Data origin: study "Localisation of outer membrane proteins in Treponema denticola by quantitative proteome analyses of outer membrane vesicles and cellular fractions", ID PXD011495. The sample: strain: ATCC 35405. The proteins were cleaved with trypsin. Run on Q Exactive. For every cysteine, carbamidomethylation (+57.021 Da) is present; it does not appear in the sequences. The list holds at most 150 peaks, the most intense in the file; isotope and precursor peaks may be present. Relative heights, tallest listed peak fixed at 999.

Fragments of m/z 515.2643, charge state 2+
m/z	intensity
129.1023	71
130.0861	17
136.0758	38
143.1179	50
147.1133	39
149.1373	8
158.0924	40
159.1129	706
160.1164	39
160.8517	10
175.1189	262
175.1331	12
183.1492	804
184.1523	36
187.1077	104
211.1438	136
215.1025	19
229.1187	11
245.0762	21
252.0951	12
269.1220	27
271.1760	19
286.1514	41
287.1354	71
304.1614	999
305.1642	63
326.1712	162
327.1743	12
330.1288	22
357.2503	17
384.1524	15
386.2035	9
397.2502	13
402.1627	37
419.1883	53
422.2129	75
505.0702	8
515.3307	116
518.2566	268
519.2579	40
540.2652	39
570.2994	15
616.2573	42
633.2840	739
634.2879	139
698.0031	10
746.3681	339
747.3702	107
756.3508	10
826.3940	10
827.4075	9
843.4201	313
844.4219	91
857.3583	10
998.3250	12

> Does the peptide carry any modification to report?
No, none to report.

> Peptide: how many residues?
The peptide is 9 residues long.

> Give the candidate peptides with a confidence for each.
* SVPIDVDER | 99%

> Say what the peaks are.
158.0924 y1-NH3, 159.1129 a2, 160.1164 a2 iso1, 175.1189 y1, 183.1492 int PI-CO, 184.1523 int PI-CO iso1, 187.1077 b2, 211.1438 int PI, 215.1025 int DV, 229.1187 int ID, 245.0762 int DE, 286.1514 y2-H2O, 287.1354 y2-NH3, 304.1614 y2, 305.1642 y2 iso1, 326.1712 int PID, 327.1743 int PID iso1, 330.1288 int DVD, 402.1627 y3-NH3, 419.1883 y3, 422.2129 y7^2, 518.2566 y4, 519.2579 y4 iso1, 540.2652 int PIDVD, 616.2573 y5-NH3, 633.2840 y5, 634.2879 y5 iso1, 746.3681 y6, 747.3702 y6 iso1, 826.3940 y7-NH3, 843.4201 y7, 844.4219 y7 iso1